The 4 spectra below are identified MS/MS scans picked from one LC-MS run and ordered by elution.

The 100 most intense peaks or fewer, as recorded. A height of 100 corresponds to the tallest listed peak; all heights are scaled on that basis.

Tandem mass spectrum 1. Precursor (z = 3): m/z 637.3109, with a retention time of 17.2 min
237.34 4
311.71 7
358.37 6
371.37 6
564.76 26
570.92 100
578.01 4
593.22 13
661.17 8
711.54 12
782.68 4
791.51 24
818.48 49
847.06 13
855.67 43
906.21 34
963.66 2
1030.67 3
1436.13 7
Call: VTQC(cam)TIDAESSKDAEKK
Probability correct: 90%
Alternative assignments: none found
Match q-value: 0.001
Stretches of unproven order: T5-K17
Annotation: 570.92 -> y15^3, 818.48 -> b15^2 or b7, 855.67 -> y15^2, 906.21 -> y16^2, 564.76 -> y15-H2O^3, 791.51 -> y14^2, 711.54 -> y13^2, 661.17 -> y12^2 or b12^2

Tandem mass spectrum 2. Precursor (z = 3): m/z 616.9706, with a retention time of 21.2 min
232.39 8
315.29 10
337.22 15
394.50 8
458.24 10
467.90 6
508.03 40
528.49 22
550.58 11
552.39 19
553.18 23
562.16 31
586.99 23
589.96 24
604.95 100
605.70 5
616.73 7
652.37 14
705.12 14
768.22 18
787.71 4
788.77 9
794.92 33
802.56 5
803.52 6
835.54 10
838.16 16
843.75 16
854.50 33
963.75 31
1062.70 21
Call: KTESSGSSAQVM(ox)EPVAPK
Probability correct: 90%
Alternative assignments: none found
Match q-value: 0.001
Stretches of unproven order: K1-S7, S8-A9, E13-V15, P17-K18
Annotation: 508.03 -> y9^2, 963.75 -> b10, 586.99 -> y11^2, 1062.70 -> b11, 768.22 -> b15^2, 315.29 -> y3, 835.54 -> b9, 394.50 -> y7^2, 803.52 -> b16^2, 605.70 -> b12^2, 787.71 -> y7

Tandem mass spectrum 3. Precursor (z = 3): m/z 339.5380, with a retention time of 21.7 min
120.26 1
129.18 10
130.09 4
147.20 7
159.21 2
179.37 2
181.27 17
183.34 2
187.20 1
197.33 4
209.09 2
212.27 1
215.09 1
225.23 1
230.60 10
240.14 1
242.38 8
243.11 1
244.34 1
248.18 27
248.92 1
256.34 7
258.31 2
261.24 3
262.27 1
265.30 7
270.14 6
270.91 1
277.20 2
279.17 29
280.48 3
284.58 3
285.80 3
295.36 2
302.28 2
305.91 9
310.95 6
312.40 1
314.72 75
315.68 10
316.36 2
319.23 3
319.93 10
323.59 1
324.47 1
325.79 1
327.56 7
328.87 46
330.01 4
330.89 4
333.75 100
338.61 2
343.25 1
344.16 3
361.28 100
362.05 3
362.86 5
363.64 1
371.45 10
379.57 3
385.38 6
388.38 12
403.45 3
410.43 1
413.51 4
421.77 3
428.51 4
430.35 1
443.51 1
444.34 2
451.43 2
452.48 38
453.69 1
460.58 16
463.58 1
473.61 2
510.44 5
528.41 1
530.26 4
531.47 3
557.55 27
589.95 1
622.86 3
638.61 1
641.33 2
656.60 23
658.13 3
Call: LKGEEVLTK
Probability correct: 99%
Alternative assignments: none found
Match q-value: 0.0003
Stretches of unproven order: G3-E4
Annotation: 333.75 -> precursor-H2O^3, 361.28 -> y3, 328.87 -> b6^2, 452.48 -> y8^2, 279.17 -> b5^2, 248.18 -> y2, 557.55 -> b5, 656.60 -> b6, 181.27 -> y3^2, 460.58 -> y4, 388.38 -> y7^2, 129.18 -> y1-H2O, 319.93 -> b6-H2O^2, 242.38 -> b2, 147.20 -> y1, 428.51 -> b4, 295.36 -> y5^2

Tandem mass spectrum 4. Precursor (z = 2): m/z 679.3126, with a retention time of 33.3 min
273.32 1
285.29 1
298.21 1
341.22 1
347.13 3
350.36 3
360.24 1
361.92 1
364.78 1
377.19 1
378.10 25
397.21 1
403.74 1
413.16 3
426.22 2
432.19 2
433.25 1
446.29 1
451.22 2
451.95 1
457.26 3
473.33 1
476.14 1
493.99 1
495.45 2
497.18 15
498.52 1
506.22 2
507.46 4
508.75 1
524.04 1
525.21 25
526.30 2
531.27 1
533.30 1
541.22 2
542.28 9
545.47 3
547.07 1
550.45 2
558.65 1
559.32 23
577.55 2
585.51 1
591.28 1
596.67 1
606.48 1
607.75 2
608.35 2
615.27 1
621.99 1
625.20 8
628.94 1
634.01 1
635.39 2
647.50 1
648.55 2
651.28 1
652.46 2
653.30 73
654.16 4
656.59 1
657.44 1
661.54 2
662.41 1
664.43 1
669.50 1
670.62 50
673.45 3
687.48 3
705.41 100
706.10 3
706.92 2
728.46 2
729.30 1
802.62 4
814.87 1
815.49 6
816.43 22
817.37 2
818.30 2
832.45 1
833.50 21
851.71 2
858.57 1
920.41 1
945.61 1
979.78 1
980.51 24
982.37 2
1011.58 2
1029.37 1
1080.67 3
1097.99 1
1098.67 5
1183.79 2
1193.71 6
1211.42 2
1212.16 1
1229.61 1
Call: (pyro)-QEHFQPTC(cam)SIK
Probability correct: 99%
Alternative assignments: none found
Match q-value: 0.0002
Stretches of unproven order: Q1-E2, P6-C8, S9-I10
Annotation: 705.41 -> y6, 653.30 -> b5, 670.62 -> precursor-H2O^2, 525.21 -> b4, 378.10 -> b3, 980.51 -> y8, 559.32 -> y9^2, 816.43 -> y7-NH3, 833.50 -> y7, 497.18 -> a4, 815.49 -> y7-H2O, 654.16 -> b5 13C, 687.48 -> y6-H2O, 347.13 -> y3, 635.39 -> b5-H2O, 1211.42 -> b10, 817.37 -> y7-NH3 13C, 526.30 -> b4 13C

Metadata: The origin of the sample is Arabidopsis thaliana. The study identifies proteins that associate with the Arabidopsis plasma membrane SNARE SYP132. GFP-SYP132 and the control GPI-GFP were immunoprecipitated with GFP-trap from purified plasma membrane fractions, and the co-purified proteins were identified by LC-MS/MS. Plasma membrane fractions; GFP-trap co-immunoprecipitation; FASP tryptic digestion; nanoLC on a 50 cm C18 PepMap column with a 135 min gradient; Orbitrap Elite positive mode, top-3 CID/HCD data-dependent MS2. The sample: material: plasma membrane fraction, GFP-trap co-immunoprecipitate. Proteins were cut into peptides with trypsin. Acquired on LTQ Orbitrap Elite with CID. MS2 resolution: low (0.5 m/z tolerance).